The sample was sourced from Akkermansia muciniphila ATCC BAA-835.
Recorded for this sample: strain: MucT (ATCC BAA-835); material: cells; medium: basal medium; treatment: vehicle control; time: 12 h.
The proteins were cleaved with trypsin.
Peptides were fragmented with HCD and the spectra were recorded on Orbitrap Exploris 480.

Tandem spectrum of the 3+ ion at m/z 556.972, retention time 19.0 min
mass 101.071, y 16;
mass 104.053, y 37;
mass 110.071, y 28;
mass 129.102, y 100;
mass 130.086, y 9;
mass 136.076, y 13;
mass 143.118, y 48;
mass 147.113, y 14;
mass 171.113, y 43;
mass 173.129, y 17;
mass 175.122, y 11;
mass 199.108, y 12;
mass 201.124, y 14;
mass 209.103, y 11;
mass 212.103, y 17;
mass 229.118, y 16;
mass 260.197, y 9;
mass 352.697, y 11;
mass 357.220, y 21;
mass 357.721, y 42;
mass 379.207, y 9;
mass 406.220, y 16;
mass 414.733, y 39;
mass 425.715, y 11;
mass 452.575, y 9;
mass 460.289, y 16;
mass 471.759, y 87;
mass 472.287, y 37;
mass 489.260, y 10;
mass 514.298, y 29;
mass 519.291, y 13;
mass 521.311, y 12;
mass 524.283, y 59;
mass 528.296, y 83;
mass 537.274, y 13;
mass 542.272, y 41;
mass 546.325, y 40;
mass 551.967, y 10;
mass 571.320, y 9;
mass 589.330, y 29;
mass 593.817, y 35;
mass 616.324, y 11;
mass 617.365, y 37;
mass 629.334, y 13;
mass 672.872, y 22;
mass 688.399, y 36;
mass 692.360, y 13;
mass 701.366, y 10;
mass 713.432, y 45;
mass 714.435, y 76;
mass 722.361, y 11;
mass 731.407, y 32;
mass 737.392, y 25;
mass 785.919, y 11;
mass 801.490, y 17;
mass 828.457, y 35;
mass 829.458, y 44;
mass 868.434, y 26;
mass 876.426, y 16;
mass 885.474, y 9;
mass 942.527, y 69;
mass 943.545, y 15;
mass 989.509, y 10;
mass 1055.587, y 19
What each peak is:
Imm-Q: 101.071
Imm-H: 110.071
y1-H2O: 129.102
y1-NH3: 130.086
Imm-Y: 136.076
y1: 147.113
b2: 209.103
b4: 379.207
b8-H2O++: 425.715
y5: 460.289
b5: 542.272
y6-H2O: 571.320
y6: 589.330
y7: 688.399
b7-H2O: 722.361
y8: 801.490
b8: 868.434
Assignment: AHGLYPTQIVEAGKGK
Match probability: 99%
Competing matches: none found
Modified residues: none
Elemental formula: C75H121N21O22
Matched intensity: 23%
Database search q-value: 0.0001
Protein's organism: Akkermansia muciniphila
Order not fixed by the main ion series: A1-H2, G3-L4, P6-Q8, A12-G15